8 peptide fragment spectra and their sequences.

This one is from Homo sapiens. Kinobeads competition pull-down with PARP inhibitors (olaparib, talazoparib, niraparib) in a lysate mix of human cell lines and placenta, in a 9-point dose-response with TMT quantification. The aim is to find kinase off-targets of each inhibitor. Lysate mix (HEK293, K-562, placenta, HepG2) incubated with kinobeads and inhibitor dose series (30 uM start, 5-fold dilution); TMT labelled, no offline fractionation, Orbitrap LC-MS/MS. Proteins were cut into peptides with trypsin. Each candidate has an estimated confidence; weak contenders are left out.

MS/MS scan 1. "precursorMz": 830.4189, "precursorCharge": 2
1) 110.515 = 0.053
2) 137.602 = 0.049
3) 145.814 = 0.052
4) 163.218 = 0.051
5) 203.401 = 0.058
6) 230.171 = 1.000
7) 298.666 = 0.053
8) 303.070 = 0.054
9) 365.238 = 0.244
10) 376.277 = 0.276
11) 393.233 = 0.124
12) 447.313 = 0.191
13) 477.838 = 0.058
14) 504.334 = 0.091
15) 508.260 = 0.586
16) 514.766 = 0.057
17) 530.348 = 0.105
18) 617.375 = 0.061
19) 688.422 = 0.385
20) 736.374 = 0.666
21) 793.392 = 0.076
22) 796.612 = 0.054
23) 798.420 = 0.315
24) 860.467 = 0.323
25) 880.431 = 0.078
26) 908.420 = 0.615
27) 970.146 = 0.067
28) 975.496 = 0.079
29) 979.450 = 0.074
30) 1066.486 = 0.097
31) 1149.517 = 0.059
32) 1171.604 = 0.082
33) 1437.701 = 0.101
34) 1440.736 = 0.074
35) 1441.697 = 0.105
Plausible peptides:
  [+229.1629]-YDLDGDASM[+15.9949]AK[+229.1629] - 99%
Monoisotopic mass: 1658.8227 Da
Backbone bonds with an ion: 9 of 10
Order not fixed by the main ion series: L3-D4
Identified fragments: y1 (376.277), y2 (447.313), b1 (393.233), b2 (508.260), b4 (736.374), b5 (793.392), b6 (908.420), b7 (979.450), b8 (1066.486), y3-CH4SO (530.348), y5-CH4SO (688.422), y7-CH4SO (860.467), y8-CH4SO (975.496), a1 (365.238), a6 (880.431), precursor-CH4SO(2+) (798.420), intact tag (230.171)

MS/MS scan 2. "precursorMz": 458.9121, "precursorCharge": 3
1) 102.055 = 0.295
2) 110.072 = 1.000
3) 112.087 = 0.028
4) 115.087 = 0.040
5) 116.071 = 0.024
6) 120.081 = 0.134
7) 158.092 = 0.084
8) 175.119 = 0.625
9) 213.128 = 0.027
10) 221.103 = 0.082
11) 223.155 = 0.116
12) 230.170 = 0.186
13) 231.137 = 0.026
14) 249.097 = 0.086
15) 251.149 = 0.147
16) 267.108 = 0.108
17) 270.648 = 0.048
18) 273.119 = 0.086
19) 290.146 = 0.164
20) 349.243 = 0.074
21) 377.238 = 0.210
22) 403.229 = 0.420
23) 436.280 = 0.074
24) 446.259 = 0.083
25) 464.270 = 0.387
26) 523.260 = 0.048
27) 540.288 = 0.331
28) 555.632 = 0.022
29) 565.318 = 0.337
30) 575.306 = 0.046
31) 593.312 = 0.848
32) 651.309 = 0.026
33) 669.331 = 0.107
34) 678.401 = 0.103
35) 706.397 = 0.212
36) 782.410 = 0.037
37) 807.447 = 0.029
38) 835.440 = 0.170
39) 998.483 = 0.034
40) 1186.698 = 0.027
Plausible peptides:
  [+229.1629]-FSELEHLDR - 99%
Monoisotopic mass: 1373.7142 Da
Backbone bonds with an ion: 8 of 8
Order not fixed by the main ion series: none
Identified fragments: y1 (175.119), y2 (290.146), y3 (403.229), y4 (540.288), y4(2+) (270.648), y5 (669.331), y6 (782.410), y8 (998.483), b1 (377.238), b2 (464.270), b3 (593.312), b4 (706.397), b5 (835.440), y1-NH3 (158.092), y2-NH3 (273.119), y4-NH3 (523.260), b2-H2O (446.259), b3-H2O (575.306), a1 (349.243), a3 (565.318), a4 (678.401), a5 (807.447), int(HL-CO) (223.155), int(EH-H2O) (249.097), int(HL) (251.149), int(EH) (267.108), Imm-E (102.055), Imm-H (110.072), Imm-R-NH3 (112.087), Imm-F (120.081), intact tag (230.170)

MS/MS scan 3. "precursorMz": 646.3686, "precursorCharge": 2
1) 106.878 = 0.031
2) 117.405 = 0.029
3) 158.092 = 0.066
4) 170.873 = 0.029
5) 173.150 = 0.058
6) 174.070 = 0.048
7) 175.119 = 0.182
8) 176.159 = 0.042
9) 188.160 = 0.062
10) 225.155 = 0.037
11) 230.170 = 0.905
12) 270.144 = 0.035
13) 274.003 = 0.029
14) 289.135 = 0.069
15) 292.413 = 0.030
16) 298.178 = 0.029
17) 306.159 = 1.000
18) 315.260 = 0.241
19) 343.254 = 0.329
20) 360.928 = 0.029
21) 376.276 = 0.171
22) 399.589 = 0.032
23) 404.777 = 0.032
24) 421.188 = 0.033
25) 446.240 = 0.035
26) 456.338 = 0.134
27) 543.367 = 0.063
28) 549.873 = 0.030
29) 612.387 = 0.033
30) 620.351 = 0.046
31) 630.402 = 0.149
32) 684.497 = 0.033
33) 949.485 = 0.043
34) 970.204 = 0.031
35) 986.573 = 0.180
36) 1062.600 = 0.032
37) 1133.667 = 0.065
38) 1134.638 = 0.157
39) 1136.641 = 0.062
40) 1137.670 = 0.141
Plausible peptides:
  [+229.1629]-ILSSIQDMR - 99%
Monoisotopic mass: 1290.7169 Da
Backbone bonds with an ion: 7 of 8
Order not fixed by the main ion series: I5-Q6
Identified fragments: y1 (175.119), y2 (306.159), y3 (421.188), y8 (949.485), b1 (343.254), b2 (456.338), b3 (543.367), b4 (630.402), b7 (986.573), y1-NH3 (158.092), y2-NH3 (289.135), b4-H2O (612.387), a1 (315.260), intact tag (230.170)

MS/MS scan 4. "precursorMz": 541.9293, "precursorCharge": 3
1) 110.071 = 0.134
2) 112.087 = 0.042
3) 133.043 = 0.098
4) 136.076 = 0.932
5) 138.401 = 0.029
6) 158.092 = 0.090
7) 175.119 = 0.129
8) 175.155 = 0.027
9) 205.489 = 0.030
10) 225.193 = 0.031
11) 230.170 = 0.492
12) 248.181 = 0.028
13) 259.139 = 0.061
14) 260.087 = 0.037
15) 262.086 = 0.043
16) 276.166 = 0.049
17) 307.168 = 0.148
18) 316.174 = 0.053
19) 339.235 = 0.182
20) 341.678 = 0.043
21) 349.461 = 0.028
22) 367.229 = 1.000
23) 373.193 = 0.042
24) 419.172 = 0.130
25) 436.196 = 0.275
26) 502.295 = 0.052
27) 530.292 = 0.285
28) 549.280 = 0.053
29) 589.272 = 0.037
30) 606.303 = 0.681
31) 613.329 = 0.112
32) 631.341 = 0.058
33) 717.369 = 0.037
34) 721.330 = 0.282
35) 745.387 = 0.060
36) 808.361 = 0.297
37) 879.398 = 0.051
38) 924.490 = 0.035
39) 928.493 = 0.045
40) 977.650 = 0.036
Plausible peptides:
  [+229.1629]-HYTNASDGLC[+57.0215]TR - 99%
Monoisotopic mass: 1622.7674 Da
Backbone bonds with an ion: 11 of 11
Order not fixed by the main ion series: none
Identified fragments: y1 (175.119), y2 (276.166), y3 (436.196), y4 (549.280), y5 (606.303), y6 (721.330), y7 (808.361), y8 (879.398), b1 (367.229), b2 (530.292), b3 (631.341), b3(2+) (316.174), b4 (745.387), b4(2+) (373.193), y1-NH3 (158.092), y2-NH3 (259.139), y3-NH3 (419.172), y5-NH3 (589.272), b3-H2O (613.329), b3-H2O(2+) (307.168), a1 (339.235), a2 (502.295), int(SDG) (260.087), int(C[+57.0215]T) (262.086), Imm-H (110.071), Imm-R-NH3 (112.087), Imm-C(cam) (133.043), Imm-Y (136.076), intact tag (230.170)

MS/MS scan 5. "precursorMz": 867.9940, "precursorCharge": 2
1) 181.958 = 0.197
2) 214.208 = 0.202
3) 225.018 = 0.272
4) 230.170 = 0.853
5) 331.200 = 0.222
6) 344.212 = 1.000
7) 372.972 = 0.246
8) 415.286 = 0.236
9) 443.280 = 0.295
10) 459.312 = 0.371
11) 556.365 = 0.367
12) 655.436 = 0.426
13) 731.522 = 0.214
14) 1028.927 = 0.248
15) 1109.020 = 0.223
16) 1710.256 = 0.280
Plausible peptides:
  [+229.1629]-NVLVTENNVM[+15.9949]K[+229.1629] - 90%
Monoisotopic mass: 1733.9752 Da
Backbone bonds with an ion: 4 of 10
Order not fixed by the main ion series: T5-K11
Identified fragments: b1 (344.212), b2 (443.280), b3 (556.365), b4 (655.436), y2-CH4SO (459.312), a2 (415.286), intact tag (230.170)

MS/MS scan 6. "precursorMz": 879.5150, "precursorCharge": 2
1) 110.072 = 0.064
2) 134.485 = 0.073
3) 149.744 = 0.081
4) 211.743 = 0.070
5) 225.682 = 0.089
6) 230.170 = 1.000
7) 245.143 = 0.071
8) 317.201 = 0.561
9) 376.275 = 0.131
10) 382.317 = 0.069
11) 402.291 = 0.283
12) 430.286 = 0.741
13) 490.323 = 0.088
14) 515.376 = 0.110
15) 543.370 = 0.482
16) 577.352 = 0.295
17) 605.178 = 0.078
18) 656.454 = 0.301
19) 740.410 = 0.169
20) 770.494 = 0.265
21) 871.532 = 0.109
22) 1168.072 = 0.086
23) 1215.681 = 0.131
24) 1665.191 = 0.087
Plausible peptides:
  [+229.1629]-SLIINTFYSNK[+229.1629] - 99%
Monoisotopic mass: 1757.0129 Da
Backbone bonds with an ion: 10 of 10
Order not fixed by the main ion series: none
Identified fragments: y1 (376.275), y2 (490.323), y3 (577.352), y4 (740.410), b1 (317.201), b2 (430.286), b3 (543.370), b4 (656.454), b5 (770.494), b6 (871.532), a2 (402.291), a3 (515.376), intact tag (230.170)

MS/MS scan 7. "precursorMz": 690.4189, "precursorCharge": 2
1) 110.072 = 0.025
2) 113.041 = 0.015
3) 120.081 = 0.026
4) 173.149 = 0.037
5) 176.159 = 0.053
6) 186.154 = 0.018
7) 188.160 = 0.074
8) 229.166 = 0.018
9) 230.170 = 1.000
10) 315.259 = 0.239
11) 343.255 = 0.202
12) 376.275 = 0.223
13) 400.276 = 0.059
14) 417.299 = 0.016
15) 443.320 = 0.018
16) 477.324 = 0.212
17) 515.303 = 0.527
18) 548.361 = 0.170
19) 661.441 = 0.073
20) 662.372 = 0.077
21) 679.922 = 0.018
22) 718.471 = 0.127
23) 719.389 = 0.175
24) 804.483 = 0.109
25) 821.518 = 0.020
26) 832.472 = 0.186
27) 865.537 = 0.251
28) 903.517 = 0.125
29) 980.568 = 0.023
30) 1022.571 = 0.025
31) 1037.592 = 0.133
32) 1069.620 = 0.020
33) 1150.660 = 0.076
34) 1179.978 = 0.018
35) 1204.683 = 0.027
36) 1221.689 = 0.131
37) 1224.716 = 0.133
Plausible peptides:
  [+229.1629]-IGDFGLATK[+229.1629] - 99%
Monoisotopic mass: 1378.8226 Da
Backbone bonds with an ion: 8 of 8
Order not fixed by the main ion series: none
Identified fragments: y1 (376.275), y2 (477.324), y3 (548.361), y4 (661.441), y5 (718.471), y6 (865.537), y7 (980.568), y8 (1037.592), b1 (343.255), b2 (400.276), b3 (515.303), b4 (662.372), b5 (719.389), b6 (832.472), b7 (903.517), a1 (315.259), a6 (804.483), Imm-F (120.081), intact tag (230.170)

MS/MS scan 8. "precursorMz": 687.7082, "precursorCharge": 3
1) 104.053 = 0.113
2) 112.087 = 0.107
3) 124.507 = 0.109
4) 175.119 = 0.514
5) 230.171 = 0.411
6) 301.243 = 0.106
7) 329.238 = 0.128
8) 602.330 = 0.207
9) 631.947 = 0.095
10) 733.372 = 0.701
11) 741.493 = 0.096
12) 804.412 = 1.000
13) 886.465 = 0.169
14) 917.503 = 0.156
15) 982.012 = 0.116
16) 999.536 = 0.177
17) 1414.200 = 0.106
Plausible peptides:
  [+229.1629]-VSEGMALQLGC[+57.0215]LELRR - 90%
Monoisotopic mass: 2060.1074 Da
Backbone bonds with an ion: 6 of 15
Order not fixed by the main ion series: S2-G4, Q8-R15
Identified fragments: y1 (175.119), b1 (329.238), b4 (602.330), b5 (733.372), b6 (804.412), b7 (917.503), y7-NH3 (886.465), y8-NH3 (999.536), a1 (301.243), Imm-M (104.053), Imm-R-NH3 (112.087), intact tag (230.171)